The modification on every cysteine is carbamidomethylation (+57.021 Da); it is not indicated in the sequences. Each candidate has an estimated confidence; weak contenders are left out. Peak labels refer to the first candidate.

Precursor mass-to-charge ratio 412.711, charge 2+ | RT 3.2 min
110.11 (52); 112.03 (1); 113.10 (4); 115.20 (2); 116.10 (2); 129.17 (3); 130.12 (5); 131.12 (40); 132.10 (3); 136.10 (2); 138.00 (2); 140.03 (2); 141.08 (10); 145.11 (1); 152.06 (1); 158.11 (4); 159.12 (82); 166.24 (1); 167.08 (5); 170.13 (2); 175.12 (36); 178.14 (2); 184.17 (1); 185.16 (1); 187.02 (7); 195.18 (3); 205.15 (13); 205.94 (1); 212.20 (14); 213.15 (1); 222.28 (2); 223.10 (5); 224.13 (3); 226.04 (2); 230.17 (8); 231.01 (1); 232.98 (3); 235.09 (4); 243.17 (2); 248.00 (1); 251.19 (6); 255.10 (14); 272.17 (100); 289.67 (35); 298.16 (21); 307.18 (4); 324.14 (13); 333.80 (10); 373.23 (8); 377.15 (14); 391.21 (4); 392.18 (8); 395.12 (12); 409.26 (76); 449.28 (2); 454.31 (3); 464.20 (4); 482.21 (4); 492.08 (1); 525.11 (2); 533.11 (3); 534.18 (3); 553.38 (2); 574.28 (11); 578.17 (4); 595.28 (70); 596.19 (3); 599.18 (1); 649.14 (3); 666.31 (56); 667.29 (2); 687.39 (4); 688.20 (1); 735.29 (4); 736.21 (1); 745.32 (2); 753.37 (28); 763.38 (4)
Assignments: 110.11 -> imm H, 131.12 -> a2, 141.08 -> b2-H2O, 158.11 -> y1-NH3, 175.12 -> y1, 212.20 -> b3-H2O, 230.17 -> b3, 255.10 -> y2-NH3, 272.17 -> y2, 298.16 -> y4^2, 333.80 -> y5^2, 377.15 -> y6^2, 391.21 -> y3-H2O, 392.18 -> y3-NH3, 409.26 -> y3, 595.28 -> y4, 596.19 -> y4 13C, 666.31 -> y5, 667.29 -> y5 13C, 735.29 -> y6-H2O, 736.21 -> y6-H2O 13C, 753.37 -> y6
ID: ASAWHPR (almost certain)
Modified residues: none
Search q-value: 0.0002
Neutral mass: 823.407 Da
Order not fixed by the main ion series: none

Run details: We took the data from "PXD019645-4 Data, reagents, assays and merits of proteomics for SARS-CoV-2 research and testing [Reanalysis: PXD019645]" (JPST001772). The proteins underwent trypsin digestion. Acquired on Orbitrap Fusion Lumos. Fragment m/z values are accurate only to about 0.5.